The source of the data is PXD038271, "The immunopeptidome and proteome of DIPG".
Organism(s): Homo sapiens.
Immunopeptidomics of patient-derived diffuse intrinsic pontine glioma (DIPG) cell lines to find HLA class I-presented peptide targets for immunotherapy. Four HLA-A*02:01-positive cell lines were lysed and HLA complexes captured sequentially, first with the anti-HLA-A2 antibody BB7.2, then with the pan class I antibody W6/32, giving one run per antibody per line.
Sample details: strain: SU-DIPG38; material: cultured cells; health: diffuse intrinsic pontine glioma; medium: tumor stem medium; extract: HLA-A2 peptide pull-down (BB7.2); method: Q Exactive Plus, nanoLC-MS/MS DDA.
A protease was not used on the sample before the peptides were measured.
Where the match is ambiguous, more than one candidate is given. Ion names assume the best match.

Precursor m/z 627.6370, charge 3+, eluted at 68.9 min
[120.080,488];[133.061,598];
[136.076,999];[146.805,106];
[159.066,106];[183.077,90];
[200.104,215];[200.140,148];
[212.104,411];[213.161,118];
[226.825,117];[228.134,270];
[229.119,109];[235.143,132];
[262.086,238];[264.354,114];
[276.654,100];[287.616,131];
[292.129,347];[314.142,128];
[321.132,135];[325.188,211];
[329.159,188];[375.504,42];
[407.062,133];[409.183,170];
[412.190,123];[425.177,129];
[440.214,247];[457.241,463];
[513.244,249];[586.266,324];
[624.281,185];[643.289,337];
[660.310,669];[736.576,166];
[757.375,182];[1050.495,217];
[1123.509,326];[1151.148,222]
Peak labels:
133.061 → y1 +N
457.241 → y4 +PNL
200.104 → b2 +AQ
513.244 → b5 +QNA
660.310 → b6 +F
1050.495 → b9 +YQV
228.134 → y2-18
229.119 → y2-17
440.214 → y4-17
183.077 → b2-17
425.177 → b4-17
643.289 → b6-17
212.104 → int PN
213.161 → int VL
262.086 → int NM(ox)
292.129 → int YQ
325.188 → int PNL
120.080 → immonium F
136.076 → immonium Y
Top hit: AQQNAFYQVLNM(ox)PNLN (probable, 90%)
PTMs: oxidation on M12
Cleavages seen: 6 of 15
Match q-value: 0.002
Measured neutral mass: 1879.889 Da
Stretches of unproven order: A1-Q2, Q3-A5, Y7-V9, L10-M12, P13-L15